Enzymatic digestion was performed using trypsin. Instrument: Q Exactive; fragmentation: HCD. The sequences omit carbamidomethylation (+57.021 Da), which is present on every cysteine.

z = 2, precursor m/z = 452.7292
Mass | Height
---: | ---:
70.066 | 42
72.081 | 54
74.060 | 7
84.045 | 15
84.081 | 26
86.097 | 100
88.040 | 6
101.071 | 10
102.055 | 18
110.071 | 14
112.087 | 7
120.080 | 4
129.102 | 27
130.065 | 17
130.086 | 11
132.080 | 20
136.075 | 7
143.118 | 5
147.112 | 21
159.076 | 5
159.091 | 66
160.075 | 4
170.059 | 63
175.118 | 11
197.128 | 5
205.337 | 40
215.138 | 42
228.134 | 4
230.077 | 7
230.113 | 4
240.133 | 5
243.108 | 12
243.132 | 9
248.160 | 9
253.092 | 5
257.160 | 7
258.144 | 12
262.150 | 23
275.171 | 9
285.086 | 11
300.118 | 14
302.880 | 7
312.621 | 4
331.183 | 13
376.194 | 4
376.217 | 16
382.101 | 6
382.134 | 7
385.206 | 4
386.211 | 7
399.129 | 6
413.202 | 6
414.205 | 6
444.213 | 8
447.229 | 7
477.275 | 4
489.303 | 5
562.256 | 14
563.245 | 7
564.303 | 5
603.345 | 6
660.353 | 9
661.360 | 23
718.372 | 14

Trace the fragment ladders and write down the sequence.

In neutral form, the 2+ precursor at m/z 452.7292 has a mass of 903.444 Da.

Here is the y series, read from the C-terminus and starting from water plus a proton (19.018):
y1 147.112: +128.094 = K
y2 275.171: +128.059 = Q
y3 376.217: +101.046 = T
y4 489.303: +113.086 = L/I
y5 603.345: +114.042 = N
y6 718.372: +115.027 = D
Step from the final y ion to the whole peptide (MH+): 186.08 = W

This spectrum was matched to WDNLTQK, which has a computed mass of 903.445 Da. Note that the steps do not separate L from I.

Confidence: 99%
Marked peaks:
m/z 74.060: imm T
m/z 84.045: imm Q-NH3
m/z 84.081: imm K-NH3
m/z 86.097: imm L/I
m/z 88.040: imm D
m/z 101.071: imm Q
m/z 129.102: y1-H2O
m/z 130.086: y1-NH3
m/z 147.112: y1
m/z 159.091: imm W
m/z 257.160: y2-H2O
m/z 258.144: y2-NH3
m/z 275.171: y2
m/z 376.217: y3
m/z 399.129: b3-NH3
m/z 444.213: parent-NH3++
m/z 489.303: y4
m/z 603.345: y5
m/z 718.372: y6